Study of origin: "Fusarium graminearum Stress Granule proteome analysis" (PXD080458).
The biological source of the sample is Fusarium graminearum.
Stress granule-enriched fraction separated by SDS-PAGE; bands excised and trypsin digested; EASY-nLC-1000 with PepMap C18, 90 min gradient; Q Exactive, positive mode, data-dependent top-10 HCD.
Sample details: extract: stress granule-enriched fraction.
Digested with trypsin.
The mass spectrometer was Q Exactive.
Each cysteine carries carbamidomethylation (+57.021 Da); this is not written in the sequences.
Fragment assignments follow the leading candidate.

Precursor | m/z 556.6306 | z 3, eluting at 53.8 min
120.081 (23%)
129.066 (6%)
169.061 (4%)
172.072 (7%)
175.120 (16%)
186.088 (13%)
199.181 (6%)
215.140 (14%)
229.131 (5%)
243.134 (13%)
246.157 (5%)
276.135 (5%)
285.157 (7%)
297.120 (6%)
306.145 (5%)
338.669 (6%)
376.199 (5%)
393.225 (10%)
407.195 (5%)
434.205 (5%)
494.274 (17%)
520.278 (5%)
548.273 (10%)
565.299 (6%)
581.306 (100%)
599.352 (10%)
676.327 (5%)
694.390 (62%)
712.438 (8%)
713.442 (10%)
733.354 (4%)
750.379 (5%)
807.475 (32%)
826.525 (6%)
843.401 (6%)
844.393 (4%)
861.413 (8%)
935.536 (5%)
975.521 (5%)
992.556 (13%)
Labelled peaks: 175.120 y1, 246.157 y2, 393.225 y3, 494.274 y4, 581.306 y5, 694.390 y6, 807.475 y7, 935.536 y8, 992.556 y9, 243.134 b2, 548.273 b5, 676.327 b6, 733.354 b7, 861.413 b8, 229.131 y2-NH3, 376.199 y3-NH3, 975.521 y9-NH3, 843.401 b8-H2O, 844.393 b8-NH3, 215.140 a2, 520.278 a5, 186.088 int. QG, 276.135 int. FQ, 306.145 int. TGF, 407.195 int. STFA, 434.205 int. TGFQ, 120.081 F immonium
First choice: IETGFQGQLISTFAR (confident)
Calculated monoisotopic mass: 1666.8679 Da
Mass error: +1.3 ppm
Intensity explained: 82%
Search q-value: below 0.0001
Organism: Gibberella zeae